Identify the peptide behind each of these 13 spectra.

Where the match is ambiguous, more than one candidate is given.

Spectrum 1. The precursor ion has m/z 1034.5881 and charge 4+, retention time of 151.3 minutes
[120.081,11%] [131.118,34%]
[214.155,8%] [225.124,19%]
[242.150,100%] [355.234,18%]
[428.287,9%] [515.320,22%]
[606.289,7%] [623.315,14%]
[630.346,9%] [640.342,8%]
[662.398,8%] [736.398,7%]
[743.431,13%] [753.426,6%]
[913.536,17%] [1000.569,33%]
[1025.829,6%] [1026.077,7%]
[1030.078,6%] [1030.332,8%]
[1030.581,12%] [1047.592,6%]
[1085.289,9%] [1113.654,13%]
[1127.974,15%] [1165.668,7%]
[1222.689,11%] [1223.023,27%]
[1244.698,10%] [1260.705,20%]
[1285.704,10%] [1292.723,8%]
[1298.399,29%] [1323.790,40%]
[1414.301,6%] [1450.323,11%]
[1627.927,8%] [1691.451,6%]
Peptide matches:
- LQLNGNLQLELAQVLAQERPKLPEDPLLSGLLDSPALK at M+1 (85%)
Measured neutral mass: 4134.323 Da (M+1 peak)
Labelled peaks:
| m/z | ion |
|---|---|
| 214.16 | a2 |
| 225.12 | b2-NH3 |
| 242.15 | b2 |
| 355.23 | b3 |
| 428.29 | y4 |
| 515.32 | y5 |
| 623.32 | b6-NH3 |
| 630.35 | y6 |
| 640.34 | b6 |
| 662.40 | y13++ |
| 736.40 | b7-NH3 |
| 743.43 | y7 |
| 753.43 | b7 |
| 913.54 | y9 |
| 1000.57 | y10 |
| 1030.08 | precursor-NH3++++ |
| 1030.33 | precursor-NH3++++ isotope |
| 1030.58 | precursor-NH3++++ 2nd isotope |
| 1047.59 | y29+++ |
| 1085.29 | y30+++ |
| 1113.65 | y11 |
| 1127.97 | y31+++ |
| 1165.67 | y32+++ |
| 1222.69 | y34+++ |
| 1223.02 | y34+++ isotope |
| 1260.71 | y35+++ |
| 1298.40 | y36+++ |
| 1323.79 | y13 |
| 1414.30 | y26++ |
| 1691.45 | y31++ |

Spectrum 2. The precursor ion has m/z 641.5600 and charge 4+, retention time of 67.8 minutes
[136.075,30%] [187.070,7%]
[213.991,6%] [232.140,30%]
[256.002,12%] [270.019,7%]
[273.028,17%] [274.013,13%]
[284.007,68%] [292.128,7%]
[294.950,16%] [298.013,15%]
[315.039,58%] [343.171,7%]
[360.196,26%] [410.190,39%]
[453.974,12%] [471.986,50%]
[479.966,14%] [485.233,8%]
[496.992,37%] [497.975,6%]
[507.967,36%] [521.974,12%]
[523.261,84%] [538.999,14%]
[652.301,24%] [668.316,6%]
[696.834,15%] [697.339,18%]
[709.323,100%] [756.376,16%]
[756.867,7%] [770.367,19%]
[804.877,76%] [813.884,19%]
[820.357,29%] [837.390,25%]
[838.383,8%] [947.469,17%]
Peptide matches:
- SSQTVAVHHPQYGFSVQGEYQGR at M+1 (90%)
Measured neutral mass: 2562.211 Da (M+1 peak)
Labelled peaks:
| m/z | ion |
|---|---|
| 136.08 | Imm-Y |
| 187.07 | int GE |
| 232.14 | y2 |
| 292.13 | int QY |
| 343.17 | y3-NH3 |
| 360.20 | y3 |
| 410.19 | y7-H2O++ |
| 485.23 | b5-H2O |
| 523.26 | y4 |
| 652.30 | y5 |
| 696.83 | b13++ |
| 697.34 | b13++ isotope |
| 709.32 | y6 |
| 770.37 | b14++ |
| 804.88 | b15-H2O++ |
| 813.88 | b15++ |
| 820.36 | y7-NH3 |
| 837.39 | y7 |
| 947.47 | b9 |

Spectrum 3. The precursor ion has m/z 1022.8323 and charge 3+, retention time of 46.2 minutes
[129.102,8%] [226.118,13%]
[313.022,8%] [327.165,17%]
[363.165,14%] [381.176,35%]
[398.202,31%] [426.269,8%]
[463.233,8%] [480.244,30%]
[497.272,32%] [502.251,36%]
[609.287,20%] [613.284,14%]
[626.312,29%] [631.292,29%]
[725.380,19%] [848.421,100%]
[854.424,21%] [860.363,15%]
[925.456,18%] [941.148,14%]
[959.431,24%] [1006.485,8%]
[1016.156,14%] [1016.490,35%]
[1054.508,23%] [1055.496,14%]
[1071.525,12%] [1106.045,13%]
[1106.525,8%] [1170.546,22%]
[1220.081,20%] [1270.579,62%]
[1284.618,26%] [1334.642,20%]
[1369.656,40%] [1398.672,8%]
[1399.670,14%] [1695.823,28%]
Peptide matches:
- [Acetyl]-QGTAVEVEAESLDPTVKPVDVGGDEPEEK (90%)
Measured neutral mass: 3065.475 Da
Labelled peaks:
| m/z | ion |
|---|---|
| 129.10 | y1-H2O |
| 426.27 | int PTVK |
| 502.25 | y4 |
| 613.28 | y5-H2O |
| 631.29 | y5 |
| 848.42 | y16++ |
| 860.36 | y8 |
| 959.43 | y9 |
| 1054.51 | b20++ |
| 1106.05 | y21++ |
| 1170.55 | y22++ |
| 1220.08 | y23++ |
| 1270.58 | y12 |
| 1284.62 | y24++ |
| 1369.66 | y26++ |
| 1398.67 | y13 |
| 1695.82 | y16 |

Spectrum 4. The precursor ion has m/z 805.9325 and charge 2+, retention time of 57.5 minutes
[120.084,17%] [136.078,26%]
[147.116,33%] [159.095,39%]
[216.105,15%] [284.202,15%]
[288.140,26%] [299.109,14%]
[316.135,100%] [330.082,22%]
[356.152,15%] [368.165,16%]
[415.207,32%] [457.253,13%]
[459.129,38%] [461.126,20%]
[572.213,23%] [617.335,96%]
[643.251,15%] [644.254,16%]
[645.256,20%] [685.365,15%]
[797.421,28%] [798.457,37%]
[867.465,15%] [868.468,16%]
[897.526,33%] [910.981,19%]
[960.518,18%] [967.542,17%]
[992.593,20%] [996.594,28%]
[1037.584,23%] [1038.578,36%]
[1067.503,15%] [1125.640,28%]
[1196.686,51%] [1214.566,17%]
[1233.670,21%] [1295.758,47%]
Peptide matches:
- WEVAEVVLEVFYK (90%)
Measured neutral mass: 1609.850 Da
Labelled peaks:
| m/z | ion |
|---|---|
| 120.08 | Imm-F |
| 136.08 | Imm-Y |
| 147.12 | y1 |
| 159.10 | a1 |
| 288.14 | a2 |
| 316.14 | b2 |
| 415.21 | b3 |
| 457.25 | y3 |
| 685.37 | y5 |
| 797.42 | precursor-NH3++ |
| 798.46 | y6 |
| 897.53 | y7 |
| 996.59 | y8 |
| 1125.64 | y9 |
| 1196.69 | y10 |
| 1295.76 | y11 |

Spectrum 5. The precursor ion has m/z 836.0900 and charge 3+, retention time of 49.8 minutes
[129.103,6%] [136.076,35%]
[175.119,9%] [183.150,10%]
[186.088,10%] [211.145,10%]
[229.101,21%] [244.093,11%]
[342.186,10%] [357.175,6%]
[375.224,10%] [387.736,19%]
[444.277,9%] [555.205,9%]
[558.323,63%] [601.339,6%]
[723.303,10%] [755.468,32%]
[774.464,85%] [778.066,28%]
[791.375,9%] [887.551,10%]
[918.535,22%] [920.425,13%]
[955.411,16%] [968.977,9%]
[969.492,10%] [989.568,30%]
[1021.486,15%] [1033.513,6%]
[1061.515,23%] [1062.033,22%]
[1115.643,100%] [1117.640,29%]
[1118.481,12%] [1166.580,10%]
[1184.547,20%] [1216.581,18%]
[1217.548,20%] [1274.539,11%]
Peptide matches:
- SSPLGQNDNSEYVPMLPGKFLGR (90%)
Measured neutral mass: 2505.248 Da
Labelled peaks:
| m/z | ion |
|---|---|
| 136.08 | Imm-Y |
| 175.12 | y1 |
| 183.15 | int PL-CO |
| 186.09 | int GQ |
| 211.15 | int PL |
| 229.10 | int PM |
| 342.19 | int PML |
| 387.74 | y7++ |
| 444.28 | y8++ |
| 558.32 | y10++ |
| 774.46 | y7 |
| 778.07 | y21+++ |
| 887.55 | y8 |
| 968.98 | y17++ |
| 1061.52 | y19++ |
| 1115.64 | y10 |
| 1166.58 | b22++ |
| 1274.54 | b12-H2O |

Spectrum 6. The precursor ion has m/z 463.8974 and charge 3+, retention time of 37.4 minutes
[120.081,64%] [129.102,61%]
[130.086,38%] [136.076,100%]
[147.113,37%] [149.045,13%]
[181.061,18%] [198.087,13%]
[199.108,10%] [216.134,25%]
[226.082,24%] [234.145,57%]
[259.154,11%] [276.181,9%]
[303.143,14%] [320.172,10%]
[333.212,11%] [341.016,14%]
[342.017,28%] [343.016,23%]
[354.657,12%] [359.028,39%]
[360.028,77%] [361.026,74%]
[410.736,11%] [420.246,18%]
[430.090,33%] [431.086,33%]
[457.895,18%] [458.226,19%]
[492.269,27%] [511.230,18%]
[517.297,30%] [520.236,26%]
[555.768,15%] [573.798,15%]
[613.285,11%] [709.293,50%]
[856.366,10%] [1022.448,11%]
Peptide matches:
- QDYYRFPSVSK (99%)
Measured neutral mass: 1388.670 Da
Labelled peaks:
| m/z | ion |
|---|---|
| 120.08 | Imm-F |
| 129.10 | y1-H2O |
| 130.09 | y1-NH3 |
| 136.08 | Imm-Y |
| 147.11 | y1 |
| 216.13 | y2-H2O |
| 226.08 | b2-H2O |
| 234.15 | y2 |
| 259.15 | y5++ |
| 320.17 | int YR |
| 333.21 | y3 |
| 354.66 | b5-H2O++ |
| 410.74 | y7++ |
| 420.25 | y4 |
| 457.90 | precursor-H2O+++ |
| 458.23 | precursor-NH3+++ |
| 492.27 | y8++ |
| 517.30 | y5 |
| 520.24 | b8-H2O++ |
| 573.80 | y9++ |
| 613.29 | b10-H2O++ |
| 709.29 | b5-NH3 |
| 856.37 | b6-NH3 |

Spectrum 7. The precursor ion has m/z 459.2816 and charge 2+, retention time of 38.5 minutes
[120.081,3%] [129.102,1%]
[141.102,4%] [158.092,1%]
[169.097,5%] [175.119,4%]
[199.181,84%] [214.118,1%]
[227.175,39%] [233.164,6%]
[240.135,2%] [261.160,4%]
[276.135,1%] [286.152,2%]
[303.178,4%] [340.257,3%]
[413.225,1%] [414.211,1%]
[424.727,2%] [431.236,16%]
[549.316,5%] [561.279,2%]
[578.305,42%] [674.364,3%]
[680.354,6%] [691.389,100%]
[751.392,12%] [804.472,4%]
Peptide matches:
- LIIFQQR (99%)
Measured neutral mass: 916.549 Da
Labelled peaks:
| m/z | ion |
|---|---|
| 120.08 | Imm-F |
| 158.09 | y1-NH3 |
| 175.12 | y1 |
| 199.18 | a2 |
| 227.18 | b2 |
| 233.16 | int IF-CO |
| 261.16 | int IF |
| 276.14 | int FQ |
| 286.15 | y2-NH3 |
| 303.18 | y2 |
| 340.26 | b3 |
| 413.23 | y3-H2O |
| 414.21 | y3-NH3 |
| 431.24 | y3 |
| 561.28 | y4-NH3 |
| 578.31 | y4 |
| 674.36 | y5-NH3 |
| 691.39 | y5 |
| 804.47 | y6 |

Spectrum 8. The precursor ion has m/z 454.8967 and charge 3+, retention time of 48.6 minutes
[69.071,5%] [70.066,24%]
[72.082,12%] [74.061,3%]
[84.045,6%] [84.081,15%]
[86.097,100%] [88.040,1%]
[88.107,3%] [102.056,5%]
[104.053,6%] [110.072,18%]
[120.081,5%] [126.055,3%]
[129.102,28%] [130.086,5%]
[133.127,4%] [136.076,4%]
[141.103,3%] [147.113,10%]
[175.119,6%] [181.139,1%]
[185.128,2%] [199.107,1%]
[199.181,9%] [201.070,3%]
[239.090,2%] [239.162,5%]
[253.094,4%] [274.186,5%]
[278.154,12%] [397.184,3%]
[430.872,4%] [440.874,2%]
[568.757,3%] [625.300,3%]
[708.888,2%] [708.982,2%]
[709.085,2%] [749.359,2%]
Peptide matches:
- ILKEHDSFDMK (90%)
Measured neutral mass: 1361.668 Da
Labelled peaks:
| m/z | ion |
|---|---|
| 74.06 | y1++ |
| 84.05 | Imm-E-H2O |
| 84.08 | Imm-K-NH3 |
| 86.10 | Imm-L/I |
| 88.04 | Imm-D |
| 102.06 | Imm-E |
| 104.05 | Imm-M |
| 110.07 | Imm-H |
| 120.08 | Imm-F |
| 129.10 | y1-H2O |
| 130.09 | y1-NH3 |
| 147.11 | y1 |
| 199.18 | a2 |
| 253.09 | int HD |
| 278.15 | y2 |
| 568.76 | y9++ |
| 625.30 | y10++ |

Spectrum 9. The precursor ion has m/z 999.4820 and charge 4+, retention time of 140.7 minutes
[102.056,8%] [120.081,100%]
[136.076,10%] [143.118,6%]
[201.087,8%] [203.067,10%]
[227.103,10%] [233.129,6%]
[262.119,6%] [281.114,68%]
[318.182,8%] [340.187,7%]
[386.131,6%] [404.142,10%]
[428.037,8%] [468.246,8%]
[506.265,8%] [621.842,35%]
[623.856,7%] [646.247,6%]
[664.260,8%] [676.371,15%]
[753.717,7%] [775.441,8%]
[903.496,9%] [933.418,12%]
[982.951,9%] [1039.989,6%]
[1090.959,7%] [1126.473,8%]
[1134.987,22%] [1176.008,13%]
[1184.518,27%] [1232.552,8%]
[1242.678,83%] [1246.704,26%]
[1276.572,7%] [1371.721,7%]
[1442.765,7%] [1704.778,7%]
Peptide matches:
- DSSNPYPNFNFNISHQGDYAVLAAEPELQVGIDIMK at M+1 (90%)
Measured neutral mass: 3993.899 Da (M+1 peak)
Labelled peaks:
| m/z | ion |
|---|---|
| 102.06 | Imm-E |
| 120.08 | Imm-F |
| 136.08 | Imm-Y |
| 201.09 | int AE |
| 203.07 | b2 |
| 227.10 | int EP |
| 262.12 | int NF |
| 340.19 | int PEL |
| 386.13 | b4-H2O |
| 404.14 | b4 |
| 468.25 | int PELQ |
| 506.27 | y4 |
| 621.84 | y11++ |
| 646.25 | b6-H2O |
| 664.26 | b6 |
| 676.37 | y6 |
| 775.44 | y7 |
| 903.50 | y8 |
| 1090.96 | b19-NH3++ |
| 1126.47 | b20-NH3++ |
| 1134.99 | b20++ |
| 1176.01 | b21-NH3++ |
| 1184.52 | b21++ |
| 1232.55 | b22-NH3++ |
| 1242.68 | y11 |
| 1276.57 | b23++ |
| 1371.72 | y12 |
| 1442.77 | y13 |

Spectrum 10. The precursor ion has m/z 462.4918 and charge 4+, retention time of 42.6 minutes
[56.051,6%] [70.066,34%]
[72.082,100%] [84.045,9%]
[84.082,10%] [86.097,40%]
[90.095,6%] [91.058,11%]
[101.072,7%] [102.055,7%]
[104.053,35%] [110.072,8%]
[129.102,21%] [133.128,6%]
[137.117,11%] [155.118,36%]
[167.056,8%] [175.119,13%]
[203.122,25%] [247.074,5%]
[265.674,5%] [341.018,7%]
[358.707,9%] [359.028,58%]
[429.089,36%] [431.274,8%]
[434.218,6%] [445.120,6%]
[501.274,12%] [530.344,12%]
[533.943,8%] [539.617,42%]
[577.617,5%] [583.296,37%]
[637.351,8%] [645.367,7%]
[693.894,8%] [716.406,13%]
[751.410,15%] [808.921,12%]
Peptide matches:
- VMDDLDRASKADVQKR (99%)
Measured neutral mass: 1845.938 Da
Labelled peaks:
| m/z | ion |
|---|---|
| 72.08 | Imm-V |
| 84.05 | Imm-Q-NH3 |
| 84.08 | Imm-K-NH3 |
| 86.10 | Imm-L/I |
| 101.07 | Imm-Q |
| 104.05 | Imm-M |
| 175.12 | y1 |
| 203.12 | a2 |
| 247.07 | int MD |
| 265.67 | y4++ |
| 358.71 | y6++ |
| 431.27 | y3 |
| 501.27 | y13+++ |
| 530.34 | y4 |
| 539.62 | y14+++ |
| 583.30 | y15+++ |
| 637.35 | y11++ |
| 645.37 | y5 |
| 693.89 | y12++ |
| 716.41 | y6 |
| 751.41 | y13++ |
| 808.92 | y14++ |

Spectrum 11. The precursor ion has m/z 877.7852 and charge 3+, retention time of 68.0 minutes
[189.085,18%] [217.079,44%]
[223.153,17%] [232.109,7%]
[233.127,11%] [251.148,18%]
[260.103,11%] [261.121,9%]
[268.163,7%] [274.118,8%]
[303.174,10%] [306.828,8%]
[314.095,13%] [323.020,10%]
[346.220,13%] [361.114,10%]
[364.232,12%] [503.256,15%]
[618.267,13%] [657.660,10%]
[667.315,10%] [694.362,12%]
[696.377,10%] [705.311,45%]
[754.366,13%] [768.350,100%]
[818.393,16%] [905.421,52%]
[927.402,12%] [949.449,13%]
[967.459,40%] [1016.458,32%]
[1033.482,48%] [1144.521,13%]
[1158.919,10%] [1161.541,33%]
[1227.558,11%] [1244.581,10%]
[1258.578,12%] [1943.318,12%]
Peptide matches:
- SEIDNVKKQISNLQQSISDAEQR at M+1 (90%)
Measured neutral mass: 2630.334 Da (M+1 peak)
Labelled peaks:
| m/z | ion |
|---|---|
| 189.09 | a2 |
| 217.08 | b2 |
| 303.17 | y2 |
| 503.26 | y4 |
| 705.31 | y6 |
| 818.39 | y7 |
| 905.42 | y8 |
| 1016.46 | y9-NH3 |
| 1033.48 | y9 |
| 1144.52 | y10-NH3 |
| 1161.54 | y10 |

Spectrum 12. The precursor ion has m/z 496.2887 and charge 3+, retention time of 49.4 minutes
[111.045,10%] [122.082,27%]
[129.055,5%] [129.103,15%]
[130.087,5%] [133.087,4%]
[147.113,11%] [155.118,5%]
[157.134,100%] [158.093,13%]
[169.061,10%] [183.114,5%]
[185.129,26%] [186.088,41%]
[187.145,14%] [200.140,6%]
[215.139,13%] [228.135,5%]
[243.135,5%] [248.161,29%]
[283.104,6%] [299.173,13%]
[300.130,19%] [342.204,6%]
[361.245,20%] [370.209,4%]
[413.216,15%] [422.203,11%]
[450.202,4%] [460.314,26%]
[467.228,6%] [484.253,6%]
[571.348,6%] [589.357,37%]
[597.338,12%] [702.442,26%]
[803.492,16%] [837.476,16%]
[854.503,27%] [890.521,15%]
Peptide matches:
- ALNANLSTLEVLTK (99%)
Measured neutral mass: 1485.844 Da
Labelled peaks:
| m/z | ion |
|---|---|
| 129.10 | y1-H2O |
| 130.09 | y1-NH3 |
| 147.11 | y1 |
| 157.13 | a2 |
| 158.09 | int NA-CO |
| 185.13 | b2 |
| 186.09 | int NA |
| 187.15 | int TL-CO |
| 200.14 | int LN-CO |
| 215.14 | int TL |
| 228.14 | int LN |
| 243.14 | int LE |
| 248.16 | y2 |
| 299.17 | b3 |
| 300.13 | int NAN |
| 342.20 | int LEV |
| 361.25 | y3 |
| 370.21 | b4 |
| 413.22 | int LNAN |
| 460.31 | y4 |
| 467.23 | b5-NH3 |
| 484.25 | b5 |
| 571.35 | y5-H2O |
| 589.36 | y5 |
| 597.34 | b6 |
| 702.44 | y6 |
| 803.49 | y7 |
| 890.52 | y8 |

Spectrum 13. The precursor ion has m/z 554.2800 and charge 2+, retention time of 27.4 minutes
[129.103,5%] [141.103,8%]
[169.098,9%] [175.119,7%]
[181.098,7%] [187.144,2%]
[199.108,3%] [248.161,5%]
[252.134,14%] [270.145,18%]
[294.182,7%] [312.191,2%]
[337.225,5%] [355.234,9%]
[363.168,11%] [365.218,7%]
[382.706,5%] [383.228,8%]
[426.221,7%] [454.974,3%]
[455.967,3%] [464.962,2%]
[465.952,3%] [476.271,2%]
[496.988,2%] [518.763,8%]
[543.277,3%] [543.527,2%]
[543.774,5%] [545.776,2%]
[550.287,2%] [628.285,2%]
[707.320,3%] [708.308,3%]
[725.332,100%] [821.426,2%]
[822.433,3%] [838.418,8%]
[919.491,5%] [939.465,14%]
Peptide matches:
- APTLPSDNHR (99%)
Measured neutral mass: 1106.545 Da
Labelled peaks:
| m/z | ion |
|---|---|
| 141.10 | a2 |
| 169.10 | b2 |
| 175.12 | y1 |
| 181.10 | int PT-H2O |
| 199.11 | int PT |
| 252.13 | b3-H2O |
| 270.15 | b3 |
| 294.18 | int PTL-H2O |
| 312.19 | int PTL |
| 355.23 | a4 |
| 363.17 | y6++ |
| 365.22 | b4-H2O |
| 383.23 | b4 |
| 426.22 | y3 |
| 518.76 | y9++ |
| 628.29 | y5 |
| 707.32 | y6-H2O |
| 708.31 | y6-NH3 |
| 725.33 | y6 |
| 838.42 | y7 |
| 939.47 | y8 |

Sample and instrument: The sample comes from Homo sapiens. Peptides were produced with trypsin as the protease. Spectra were acquired by HCD fragmentation.